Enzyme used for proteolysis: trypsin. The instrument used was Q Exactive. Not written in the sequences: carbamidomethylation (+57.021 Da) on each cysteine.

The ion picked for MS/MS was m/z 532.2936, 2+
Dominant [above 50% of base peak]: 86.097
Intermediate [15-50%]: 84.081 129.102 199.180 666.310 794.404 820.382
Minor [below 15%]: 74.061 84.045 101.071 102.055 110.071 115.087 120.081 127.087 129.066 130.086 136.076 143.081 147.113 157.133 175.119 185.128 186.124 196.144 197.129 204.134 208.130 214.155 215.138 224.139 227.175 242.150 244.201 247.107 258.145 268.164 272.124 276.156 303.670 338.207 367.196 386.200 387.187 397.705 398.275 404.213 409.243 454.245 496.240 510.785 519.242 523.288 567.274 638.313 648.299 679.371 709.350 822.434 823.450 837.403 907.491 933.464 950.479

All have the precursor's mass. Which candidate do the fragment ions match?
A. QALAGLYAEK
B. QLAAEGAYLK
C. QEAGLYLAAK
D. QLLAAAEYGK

D, namely QLLAAAEYGK. Compare the matched b and y ions: 2 for A, 3 for B, 1 for C and 9 for D.

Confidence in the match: confident, 99%
Peak labels: imm(E-H2O) = 84.045; imm(K-NH3) = 84.081; imm(L/I) = 86.097; a1 = 101.071; imm(E) = 102.055; internal AA-CO = 115.087; y1-H2O = 129.102; y1-NH3 = 130.086; imm(Y) = 136.076; internal AA = 143.081; y1 = 147.113; internal LA-CO = 157.133; internal LA = 185.128; y2-H2O = 186.124; internal LL-CO = 199.180; y2 = 204.134; a2 = 214.155; b2-H2O = 224.139; internal LL = 227.175; b2 = 242.150; internal AAE = 272.124; b3-NH3 = 338.207; y3 = 367.196; b4-NH3 = 409.243; y4 = 496.240; prec-H2O²⁺ = 523.288; y5 = 567.274; y6 = 638.313; b7-H2O = 679.371; y7 = 709.350; y8 = 822.434